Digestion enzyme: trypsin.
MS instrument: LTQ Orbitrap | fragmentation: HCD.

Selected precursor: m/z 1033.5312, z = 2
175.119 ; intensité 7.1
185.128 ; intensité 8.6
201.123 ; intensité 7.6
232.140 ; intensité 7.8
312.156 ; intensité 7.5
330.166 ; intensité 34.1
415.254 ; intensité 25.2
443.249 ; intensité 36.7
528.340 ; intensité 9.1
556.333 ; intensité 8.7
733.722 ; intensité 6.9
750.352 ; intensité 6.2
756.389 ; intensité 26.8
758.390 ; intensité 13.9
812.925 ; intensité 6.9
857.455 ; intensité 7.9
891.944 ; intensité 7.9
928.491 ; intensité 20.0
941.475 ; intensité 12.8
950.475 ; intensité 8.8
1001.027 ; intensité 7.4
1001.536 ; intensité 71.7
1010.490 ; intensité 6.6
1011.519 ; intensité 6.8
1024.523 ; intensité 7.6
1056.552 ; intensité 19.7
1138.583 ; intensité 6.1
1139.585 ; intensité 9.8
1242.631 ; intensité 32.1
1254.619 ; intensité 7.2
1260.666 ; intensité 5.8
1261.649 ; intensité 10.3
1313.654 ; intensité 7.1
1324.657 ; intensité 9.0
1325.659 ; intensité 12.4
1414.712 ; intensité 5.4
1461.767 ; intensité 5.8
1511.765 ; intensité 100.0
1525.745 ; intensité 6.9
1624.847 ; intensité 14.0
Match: ALVQ[Deamidated]ESIADKFLEM[Oxidation]AVER - 0.25
Peak annotations:
y1+ +R: 175.12
y6+: 750.35
y8+ +FL: 1010.49
y9+ +K: 1138.58
y11+ +AD: 1324.66
y15++: 891.94
y16++ +V: 941.48
b2+ +AL: 185.13
b10+: 1056.55
precursor-H2O++: 1024.52
y11+ isotope: 1325.66